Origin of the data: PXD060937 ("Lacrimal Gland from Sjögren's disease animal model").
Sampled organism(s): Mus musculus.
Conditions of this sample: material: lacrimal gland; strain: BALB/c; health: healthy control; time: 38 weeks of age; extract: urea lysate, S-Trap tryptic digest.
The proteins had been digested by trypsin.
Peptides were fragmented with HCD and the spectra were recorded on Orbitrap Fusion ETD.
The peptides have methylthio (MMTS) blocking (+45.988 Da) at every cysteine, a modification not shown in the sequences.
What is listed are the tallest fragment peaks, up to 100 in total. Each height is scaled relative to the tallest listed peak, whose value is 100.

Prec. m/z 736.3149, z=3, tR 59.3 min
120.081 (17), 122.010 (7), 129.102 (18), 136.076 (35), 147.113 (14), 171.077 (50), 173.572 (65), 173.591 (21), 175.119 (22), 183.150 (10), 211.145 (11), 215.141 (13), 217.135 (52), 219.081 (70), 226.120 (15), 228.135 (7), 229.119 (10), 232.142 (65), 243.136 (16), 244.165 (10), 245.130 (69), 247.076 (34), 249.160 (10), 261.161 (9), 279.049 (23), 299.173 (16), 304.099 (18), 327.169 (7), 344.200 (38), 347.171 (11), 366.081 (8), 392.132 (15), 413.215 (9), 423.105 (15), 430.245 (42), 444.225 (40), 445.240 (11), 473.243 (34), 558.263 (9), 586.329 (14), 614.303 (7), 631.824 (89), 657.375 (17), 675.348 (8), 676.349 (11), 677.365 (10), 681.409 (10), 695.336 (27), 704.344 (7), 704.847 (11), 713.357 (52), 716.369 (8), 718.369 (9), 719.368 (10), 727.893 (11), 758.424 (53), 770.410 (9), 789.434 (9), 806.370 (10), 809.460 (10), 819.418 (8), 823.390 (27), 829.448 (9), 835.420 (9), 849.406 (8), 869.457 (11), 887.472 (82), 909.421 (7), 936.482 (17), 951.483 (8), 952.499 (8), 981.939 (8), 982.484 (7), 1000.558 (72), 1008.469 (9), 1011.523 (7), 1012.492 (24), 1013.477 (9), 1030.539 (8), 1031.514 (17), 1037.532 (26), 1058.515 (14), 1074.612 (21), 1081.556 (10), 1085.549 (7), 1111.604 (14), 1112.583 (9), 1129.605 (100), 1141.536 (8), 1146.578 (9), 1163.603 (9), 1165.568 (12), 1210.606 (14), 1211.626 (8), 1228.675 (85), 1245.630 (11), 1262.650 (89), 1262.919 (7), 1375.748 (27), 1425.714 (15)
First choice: DMGSCEIYPQTIQHNPN(deam)GR
Match confidence: firm
Chemical formula: C90H139N27O32S3
Monoisotopic mass: 2205.9242 Da
Matched intensity: 34%
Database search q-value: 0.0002
Protein: Coatomer subunit beta' (Copb2, O55029)
Protein positions: 347-365
Residues the ladder does not order: D1-M2, S4-I7
Identified fragments: [(136.076, "Imm-Y"), (175.119, "y1+"), (219.081, "a2+"), (232.142, "y2+"), (247.076, "b2+"), (304.099, "b3+"), (327.169, "internal PQT"), (347.171, "y3+"), (366.081, "internal SCE"), (392.132, "internal CEI"), (423.105, "internal GSCE"), (444.225, "y4+"), (558.263, "y5+"), (631.824, "y11++"), (695.336, "y6+"), (704.344, "y12-H2O++"), (704.847, "y12-NH3++"), (713.357, "y12++"), (806.370, "y7-NH3+"), (823.390, "y7+"), (936.482, "y8+"), (1037.532, "y9+"), (1165.568, "y10+"), (1245.630, "y11-NH3+"), (1262.650, "y11+"), (1425.714, "y12+")]